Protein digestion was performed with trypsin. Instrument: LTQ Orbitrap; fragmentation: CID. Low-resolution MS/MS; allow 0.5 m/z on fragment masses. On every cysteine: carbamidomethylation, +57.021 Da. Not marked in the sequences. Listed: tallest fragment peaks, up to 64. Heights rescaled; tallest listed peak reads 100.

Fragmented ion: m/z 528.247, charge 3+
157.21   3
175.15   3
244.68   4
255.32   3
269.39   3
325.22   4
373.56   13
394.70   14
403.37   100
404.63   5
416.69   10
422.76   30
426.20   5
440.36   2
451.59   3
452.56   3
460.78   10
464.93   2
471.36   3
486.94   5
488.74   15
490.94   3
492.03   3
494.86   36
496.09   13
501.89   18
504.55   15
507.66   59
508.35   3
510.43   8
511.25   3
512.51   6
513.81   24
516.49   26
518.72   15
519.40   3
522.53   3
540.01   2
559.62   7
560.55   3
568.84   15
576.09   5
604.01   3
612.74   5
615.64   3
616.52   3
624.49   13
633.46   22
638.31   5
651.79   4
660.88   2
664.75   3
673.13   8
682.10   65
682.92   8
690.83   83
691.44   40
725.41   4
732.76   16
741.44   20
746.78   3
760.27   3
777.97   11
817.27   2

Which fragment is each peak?
403.37 = y(7)^2, 460.78 = y(8)^2 +D, 504.55 = y(9)^2 +S, 568.84 = y(10)^2 +E, 633.46 = y(11)^2 +E, 422.76 = y(11)^3, 690.83 = y(12)^2 +D, 741.44 = y(13)^2 +T, 494.86 = y(13)^3, 576.09 = b(5), 624.49 = y(11)-H2O^2

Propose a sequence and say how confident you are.
TTDEESDGFRRGGR
Est. probability: 99%

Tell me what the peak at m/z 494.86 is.
The annotation at m/z 494.86 is y(13)^3, which stands for the last 13 residues (TDEESDGFRRGGR), charge 3+.